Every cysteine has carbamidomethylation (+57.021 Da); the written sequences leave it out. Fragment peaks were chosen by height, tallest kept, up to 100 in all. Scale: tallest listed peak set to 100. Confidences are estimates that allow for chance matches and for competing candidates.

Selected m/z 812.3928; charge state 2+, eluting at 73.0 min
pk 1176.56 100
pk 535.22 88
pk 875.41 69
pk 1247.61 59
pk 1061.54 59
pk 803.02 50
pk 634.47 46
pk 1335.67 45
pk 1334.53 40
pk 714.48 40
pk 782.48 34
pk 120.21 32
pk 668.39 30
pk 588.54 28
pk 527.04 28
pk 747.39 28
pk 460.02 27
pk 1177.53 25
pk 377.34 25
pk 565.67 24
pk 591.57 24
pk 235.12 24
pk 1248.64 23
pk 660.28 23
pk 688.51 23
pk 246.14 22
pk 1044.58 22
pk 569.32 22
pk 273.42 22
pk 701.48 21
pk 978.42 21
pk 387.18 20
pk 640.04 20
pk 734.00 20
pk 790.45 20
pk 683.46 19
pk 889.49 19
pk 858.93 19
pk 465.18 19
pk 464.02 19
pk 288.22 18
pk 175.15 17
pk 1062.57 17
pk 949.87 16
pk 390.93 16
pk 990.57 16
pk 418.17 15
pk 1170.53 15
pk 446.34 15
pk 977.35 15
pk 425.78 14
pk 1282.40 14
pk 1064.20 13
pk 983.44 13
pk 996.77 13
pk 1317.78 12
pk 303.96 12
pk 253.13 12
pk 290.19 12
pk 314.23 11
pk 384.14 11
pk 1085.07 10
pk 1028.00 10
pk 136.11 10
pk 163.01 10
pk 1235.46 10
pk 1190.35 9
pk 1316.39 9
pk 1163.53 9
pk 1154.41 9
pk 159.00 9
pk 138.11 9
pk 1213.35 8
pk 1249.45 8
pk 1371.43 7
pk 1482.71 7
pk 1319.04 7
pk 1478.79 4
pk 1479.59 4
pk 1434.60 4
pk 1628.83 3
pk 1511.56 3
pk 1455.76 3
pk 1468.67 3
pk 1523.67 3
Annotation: y1 at 175.15; y5 at 535.22; y6 at 634.47; y7 at 747.39; y8 at 875.41; y10 at 1061.54; y11 at 1176.56; y12 at 1247.61; y13 at 1334.53; b3 at 290.19; b10 at 990.57; y2-H2O at 288.22; precursor-H2O++ at 803.02; F immonium at 120.21; y10 M+1 at 1062.57; y11 M+1 at 1177.53; y12 M+1 at 1248.64
Putative IDs:
1. AAFSADGEQIVATGMR	very strong, 99%
Modifications: none | Elemental formula: C68H110N20O24S | Calculated monoisotopic mass: 1622.7723 Da | Matched intensity: 40% | Protein's organism: Danio rerio

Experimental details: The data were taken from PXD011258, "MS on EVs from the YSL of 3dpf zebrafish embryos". The sample was prepared from Danio rerio. Sample conditions: material: extracellular vesicles. Proteolysis: trypsin. Tandem mass spectra were obtained on LTQ Orbitrap by means of HCD fragmentation. Expect fragment mass errors of up to 0.5 m/z.